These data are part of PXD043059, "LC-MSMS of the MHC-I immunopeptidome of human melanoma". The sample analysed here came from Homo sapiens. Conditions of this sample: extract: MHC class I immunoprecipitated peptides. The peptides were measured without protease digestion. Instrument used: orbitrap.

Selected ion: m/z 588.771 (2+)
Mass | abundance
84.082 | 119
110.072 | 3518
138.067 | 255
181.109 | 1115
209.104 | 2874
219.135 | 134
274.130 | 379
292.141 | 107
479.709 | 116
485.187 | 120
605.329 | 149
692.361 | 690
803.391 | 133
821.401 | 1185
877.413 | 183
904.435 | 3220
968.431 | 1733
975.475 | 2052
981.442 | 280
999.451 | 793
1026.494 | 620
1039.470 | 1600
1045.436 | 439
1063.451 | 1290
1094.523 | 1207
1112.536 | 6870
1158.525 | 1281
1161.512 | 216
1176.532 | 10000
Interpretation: HAM(ox)ESTRESL (99%)
PTMs: oxidation on M3 | Calculated monoisotopic mass: 1175.5241 Da | Intensity explained: 69% | Cleavages seen: 7 of 9 | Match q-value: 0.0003 | Source protein: Structural maintenance of chromosomes protein 3 (SMC3, Q9UQE7) | Taxon: Homo sapiens | Measured neutral mass: 1175.527 Da
Ions assigned:
110.07,H immonium
181.11,a2+
209.10,b2+
219.14,y2+
292.14,b3-CH4SO+
479.71,b8++
485.19,b4+
605.33,y5+
692.36,y6+
803.39,y7-H2O+
821.40,y7+
904.44,y8-CH4SO+
968.43,y8+
975.48,y9-CH4SO+
981.44,b9-CH4SO+
1039.47,y9+
1045.44,b9+
1176.53,parent+